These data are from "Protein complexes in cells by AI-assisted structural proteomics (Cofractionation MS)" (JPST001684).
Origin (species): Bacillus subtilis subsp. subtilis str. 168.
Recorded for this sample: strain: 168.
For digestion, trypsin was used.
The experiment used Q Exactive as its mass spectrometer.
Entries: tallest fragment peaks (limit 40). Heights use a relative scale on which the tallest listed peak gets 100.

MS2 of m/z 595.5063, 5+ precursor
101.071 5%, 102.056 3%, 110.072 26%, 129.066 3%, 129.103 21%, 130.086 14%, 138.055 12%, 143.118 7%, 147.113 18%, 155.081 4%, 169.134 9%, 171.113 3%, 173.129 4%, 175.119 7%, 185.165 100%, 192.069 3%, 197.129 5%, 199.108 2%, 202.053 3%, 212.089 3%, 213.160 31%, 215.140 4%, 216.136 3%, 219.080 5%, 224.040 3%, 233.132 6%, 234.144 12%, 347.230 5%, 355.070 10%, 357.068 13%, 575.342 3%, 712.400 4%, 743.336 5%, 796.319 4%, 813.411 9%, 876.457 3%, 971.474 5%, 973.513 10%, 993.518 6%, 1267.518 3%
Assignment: IVAGATHENDAGLDDLRVTAGGQHEVLSK
How sure: 60%
Next best: nothing close
Precursor neutral mass: 2972.495 Da
Peak annotations: 101.07: imm(Q), 102.06: imm(E), 110.07: imm(H), 129.07: internal AG, 129.10: y1-H2O, 130.09: y1-NH3, 143.12: internal VA-CO, 147.11: y1, 171.11: internal VA, 185.17: a2, 213.16: b2, 215.14: y4-NH3²⁺, 216.14: y2-H2O, 234.14: y2, 347.23: y3, 575.34: y5, 712.40: y6